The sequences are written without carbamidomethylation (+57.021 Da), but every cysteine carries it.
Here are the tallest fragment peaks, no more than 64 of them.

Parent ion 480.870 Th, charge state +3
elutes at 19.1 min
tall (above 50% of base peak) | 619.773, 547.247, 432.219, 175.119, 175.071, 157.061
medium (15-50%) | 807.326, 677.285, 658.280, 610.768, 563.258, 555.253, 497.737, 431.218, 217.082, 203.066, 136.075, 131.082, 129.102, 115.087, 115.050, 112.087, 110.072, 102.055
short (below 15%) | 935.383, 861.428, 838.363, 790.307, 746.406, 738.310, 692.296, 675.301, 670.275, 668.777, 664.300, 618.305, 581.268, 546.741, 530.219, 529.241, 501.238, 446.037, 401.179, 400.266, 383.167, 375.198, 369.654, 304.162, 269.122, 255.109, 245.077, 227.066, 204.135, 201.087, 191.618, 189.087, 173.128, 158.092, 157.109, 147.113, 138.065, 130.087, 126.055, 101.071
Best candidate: SDEDRYQN[Deamidated]GAER 99%
Modifications: deamidation on N8; Elemental formula: C56H85N19O26; Explained intensity: 64%; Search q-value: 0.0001; Taxon: Homo sapiens; Observed mass: 1439.588 Da; Residues the ladder does not order: none
Interpreted peaks: 175.119 = y1+, 304.162 = y2+, 375.198 = y3+, 432.219 = y4+, 547.247 = y5+, 675.301 = y6+, 838.363 = y7+, 497.737 = y8++, 555.253 = y9++, 619.773 = y10++, 677.285 = y11++, 203.066 = b2+, 157.109 = y1-H2O+, 158.092 = y1-NH3+, 529.241 = y5-H2O+, 530.219 = y5-NH3+, 658.280 = y6-NH3+, 546.741 = y9-NH3++, 610.768 = y10-H2O++, 668.777 = y11-NH3++, 175.071 = a2+, 201.087 = AE internal, 217.082 = DE-CO internal, 227.066 = DE-H2O internal, 245.077 = DE internal, 383.167 = EDR-H2O internal, 401.179 = EDR internal, 563.258 = DRYQ internal, 101.071 = imm. Q, 102.055 = imm. E, 112.087 = imm. R-NH3, 136.075 = imm. Y

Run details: The material is from Homo sapiens. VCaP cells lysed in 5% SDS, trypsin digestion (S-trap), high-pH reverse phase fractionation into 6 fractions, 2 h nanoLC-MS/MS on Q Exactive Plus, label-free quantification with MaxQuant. enzyme=trypsin. Instrument: Q Exactive Plus (fragmentation by HCD).